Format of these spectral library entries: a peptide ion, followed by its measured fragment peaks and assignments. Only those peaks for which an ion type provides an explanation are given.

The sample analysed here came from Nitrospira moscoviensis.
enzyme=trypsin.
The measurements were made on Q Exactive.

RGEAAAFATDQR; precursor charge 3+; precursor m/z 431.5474
-----
112.086 [112] = imm(R-NH3)
120.080 [459] = imm(F)
158.091 [999] = y1-NH3
175.118 [747] = y1
286.150 [36] = y2-NH3
303.175 [306] = y2
457.248 [50] = a5
485.243 [134] = b5
519.248 [83] = y4
528.285 [129] = a6
556.281 [186] = b6
590.285 [98] = y5
675.357 [60] = a7
703.345 [38] = b7
-----
Match confidence: 99%

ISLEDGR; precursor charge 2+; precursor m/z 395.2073
-----
84.044 [21] = imm(E-H2O)
86.097 [999] = imm(L/I)
102.055 [24] = imm(E)
158.091 [23] = y1-NH3
173.128 [132] = a2
175.118 [58] = y1
183.112 [17] = b2-H2O
201.122 [87] = b2
215.137 [15] = int(LE-CO)
232.139 [144] = y2
243.132 [24] = int(LE)
476.207 [39] = y4
589.294 [62] = y5
676.326 [84] = y6
-----
Match confidence: 95%